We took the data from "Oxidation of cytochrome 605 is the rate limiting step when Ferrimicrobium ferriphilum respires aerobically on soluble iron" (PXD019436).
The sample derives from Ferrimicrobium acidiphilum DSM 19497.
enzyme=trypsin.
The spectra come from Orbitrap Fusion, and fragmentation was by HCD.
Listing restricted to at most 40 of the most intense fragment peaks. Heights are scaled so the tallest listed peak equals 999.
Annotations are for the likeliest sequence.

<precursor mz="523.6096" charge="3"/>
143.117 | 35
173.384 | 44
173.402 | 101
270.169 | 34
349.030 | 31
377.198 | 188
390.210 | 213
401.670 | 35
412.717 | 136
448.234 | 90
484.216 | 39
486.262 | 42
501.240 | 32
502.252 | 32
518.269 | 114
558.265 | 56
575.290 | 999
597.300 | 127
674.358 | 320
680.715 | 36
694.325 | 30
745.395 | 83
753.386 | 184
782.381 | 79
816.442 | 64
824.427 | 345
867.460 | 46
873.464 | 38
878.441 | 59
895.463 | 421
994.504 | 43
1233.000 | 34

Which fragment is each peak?
y4 at 390.210 | y5 +Q at 518.269 | y6 +G at 575.290 | y7 +V at 674.358 | y8 +A at 745.395 | b6 at 597.300 | b8 +VG at 753.386 | b9 +A at 824.427 | b10 +A at 895.463 | y5-NH3 at 501.240 | y6-NH3 at 558.265 | b10-NH3 at 878.441 | internal PNSGQ at 484.216

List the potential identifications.
IPNSGQVGAAVGQGTGR
Estimated confidence: 98%
Runners-up: none